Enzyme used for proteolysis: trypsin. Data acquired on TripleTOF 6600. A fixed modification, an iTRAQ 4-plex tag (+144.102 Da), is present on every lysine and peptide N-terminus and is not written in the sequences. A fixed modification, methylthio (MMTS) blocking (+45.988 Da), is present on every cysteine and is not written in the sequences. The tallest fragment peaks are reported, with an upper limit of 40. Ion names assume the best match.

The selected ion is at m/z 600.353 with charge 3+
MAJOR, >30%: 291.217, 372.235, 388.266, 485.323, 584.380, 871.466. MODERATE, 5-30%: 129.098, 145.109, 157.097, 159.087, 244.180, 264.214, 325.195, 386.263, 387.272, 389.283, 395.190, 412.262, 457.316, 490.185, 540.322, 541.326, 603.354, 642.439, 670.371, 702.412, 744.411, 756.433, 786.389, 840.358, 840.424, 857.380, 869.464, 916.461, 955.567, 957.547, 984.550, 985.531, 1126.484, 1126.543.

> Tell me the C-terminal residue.
K, lysine.

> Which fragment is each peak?
y1	291.217
y2	388.266
y4	603.354
b1	244.180
b2	372.235
b3	485.323
b4	584.380
b6	756.433
b7	871.466
b8	984.550
VG internal	157.097
whole tag	145.109

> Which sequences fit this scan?
VQIVGDDLLVTNPK (99%)

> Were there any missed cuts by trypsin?
No missed cleavages.